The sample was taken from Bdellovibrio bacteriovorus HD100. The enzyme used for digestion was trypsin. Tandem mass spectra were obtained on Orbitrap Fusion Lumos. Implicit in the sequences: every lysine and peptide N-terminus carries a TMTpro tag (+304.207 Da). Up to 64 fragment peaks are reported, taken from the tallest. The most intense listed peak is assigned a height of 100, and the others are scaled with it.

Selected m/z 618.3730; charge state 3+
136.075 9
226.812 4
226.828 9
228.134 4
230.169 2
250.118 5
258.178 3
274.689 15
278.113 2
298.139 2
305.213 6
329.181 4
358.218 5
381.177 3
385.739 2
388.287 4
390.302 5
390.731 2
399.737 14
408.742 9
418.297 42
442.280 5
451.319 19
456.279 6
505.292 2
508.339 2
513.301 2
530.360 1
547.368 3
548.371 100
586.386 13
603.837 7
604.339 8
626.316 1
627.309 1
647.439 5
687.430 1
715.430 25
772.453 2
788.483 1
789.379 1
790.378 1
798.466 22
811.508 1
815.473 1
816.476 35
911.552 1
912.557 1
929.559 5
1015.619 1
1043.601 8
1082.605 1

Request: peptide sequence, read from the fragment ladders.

Precursor m/z 618.3730, charge 3+, neutral mass 1852.097 Da.

Stepping through the y ions from the C-terminus, beginning from water plus a proton (19.018):
y1 451.319: +432.301 = K(+304.21)
y2 548.371: +97.052 = P
y3 647.439: +99.068 = V
Between the last y ion and the whole peptide (MH+): 1205.67 = a gap (residues unknown)

b-ion series, N-terminus onward, starting at 1.007 (a proton):
b1 418.297: +417.290 = L/I with the terminal +304.21
b3 586.386: +168.089 = a gap that could be A + P
b4 715.430: +129.044 = E
b5 816.476: +101.046 = T
b6 929.559: +113.083 = L/I
b7 1043.601: +114.042 = N

The complement of y 647.439 lies 163.07 from b 1043.601: Y

Partial sequence: L(168.089 Da)ETLNYVPK. Any L could be I.

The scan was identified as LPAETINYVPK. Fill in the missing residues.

168.089: PA, 168.090 by calculation
Total: 1852.096 Da calculated, 1852.097 Da from the precursor.

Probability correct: 99%
Marked peaks:
- y2, 548.371
- b1, 418.297
- b5, 816.476
- b4, 715.430
- b5-H2O, 798.466
- y1, 451.319
- y2++, 274.689
- b3, 586.386
- imm(Y), 136.075
- b7, 1043.601
- cleaved tag, 305.213
- y3, 647.439
- b6, 929.559
- NY-CO internal, 250.118
- a1, 390.302
- TIN internal, 329.181
- IN internal, 228.134
- NY internal, 278.113
- PAE internal, 298.139
- b6-H2O iso1, 912.557
- b6-H2O, 911.552
- y2-H2O, 530.360
- PAETIN internal, 626.316
- a5, 788.483
- a4, 687.430